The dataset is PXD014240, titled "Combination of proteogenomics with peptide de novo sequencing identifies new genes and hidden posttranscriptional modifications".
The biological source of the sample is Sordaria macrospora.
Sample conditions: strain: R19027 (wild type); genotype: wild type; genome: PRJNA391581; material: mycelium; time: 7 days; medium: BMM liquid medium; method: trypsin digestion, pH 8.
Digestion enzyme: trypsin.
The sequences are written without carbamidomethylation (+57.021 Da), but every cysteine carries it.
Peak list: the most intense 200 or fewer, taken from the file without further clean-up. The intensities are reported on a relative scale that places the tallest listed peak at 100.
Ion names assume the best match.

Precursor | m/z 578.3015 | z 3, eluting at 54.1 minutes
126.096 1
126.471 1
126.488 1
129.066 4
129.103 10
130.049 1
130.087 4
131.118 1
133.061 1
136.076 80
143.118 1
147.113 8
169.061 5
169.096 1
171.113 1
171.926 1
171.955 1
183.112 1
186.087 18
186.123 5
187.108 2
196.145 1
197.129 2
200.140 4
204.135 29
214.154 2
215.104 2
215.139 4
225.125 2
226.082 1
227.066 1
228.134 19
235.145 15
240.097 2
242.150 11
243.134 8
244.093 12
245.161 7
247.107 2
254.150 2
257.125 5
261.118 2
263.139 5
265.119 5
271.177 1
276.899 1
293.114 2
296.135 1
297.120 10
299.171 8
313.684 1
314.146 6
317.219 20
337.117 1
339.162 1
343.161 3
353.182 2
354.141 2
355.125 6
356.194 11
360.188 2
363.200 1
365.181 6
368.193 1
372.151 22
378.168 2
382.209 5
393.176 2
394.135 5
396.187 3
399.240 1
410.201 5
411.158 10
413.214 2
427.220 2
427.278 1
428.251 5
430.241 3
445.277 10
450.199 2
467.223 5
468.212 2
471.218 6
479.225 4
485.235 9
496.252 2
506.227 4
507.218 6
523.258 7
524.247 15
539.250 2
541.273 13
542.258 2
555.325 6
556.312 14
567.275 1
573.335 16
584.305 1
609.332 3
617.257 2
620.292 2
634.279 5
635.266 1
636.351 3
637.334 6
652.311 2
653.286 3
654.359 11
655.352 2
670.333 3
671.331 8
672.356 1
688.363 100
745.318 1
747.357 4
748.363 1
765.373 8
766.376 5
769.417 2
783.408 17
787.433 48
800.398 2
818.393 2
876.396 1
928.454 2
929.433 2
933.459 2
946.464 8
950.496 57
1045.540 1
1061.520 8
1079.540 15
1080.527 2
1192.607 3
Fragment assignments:
y1+ 147.113
y2+ 204.135
y3+ 317.219
y4+ 445.277
y5+ 573.335
y6+ 688.363
y7+ 787.433
y8+ 950.496
y9+ 1079.540
b3+ 228.134
b4+ 356.194
b5+ 413.214
b6+ 541.273
b7+ 654.359
b8+ 783.408
b9+ 946.464
b10+ 1045.540
y1-H2O+ 129.103
y1-NH3+ 130.087
y2-H2O+ 186.123
y2-NH3+ 187.108
y4-NH3+ 428.251
y5-NH3+ 556.312
y6-NH3+ 671.331
y7-H2O+ 769.417
y9-H2O+ 1061.520
b5-NH3+ 396.187
b6-H2O+ 523.258
b6-NH3+ 524.247
b7-H2O+ 636.351
b7-NH3+ 637.334
b9-H2O+ 928.454
b9-NH3+ 929.433
a3+ 200.140
int. GL-CO 143.118
int. GL 171.113
int. QG 186.087
int. LQ-CO 214.154
int. VD 215.104
int. IE-CO 215.139
int. IE-H2O 225.125
int. YV-CO 235.145
int. LQ 242.150
int. IE 243.134
int. DQ 244.093
int. QQ 257.125
int. YV 263.139
int. EY-CO 265.119
int. EY 293.114
int. GLQ 299.171
int. QGQ 314.146
int. VDQ 343.161
int. DQQ 372.151
int. YVD 378.168
int. VDQQ 471.218
int. DQQI 485.235
int. YVDQ 506.227
immonium Y 136.076
Proposed peptide: GGLQGQIEYVDQQIGK [0.99]
Molecular formula: C75H121N21O26 | Cleavages seen: 13 of 15 | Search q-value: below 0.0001 | Protein: Uncharacterized protein (SMACR_00508, A0A8S9A3A0) | Position in protein: 57-72 | Protein's organism: Sordaria macrospora | Order taken from the database: G1-L3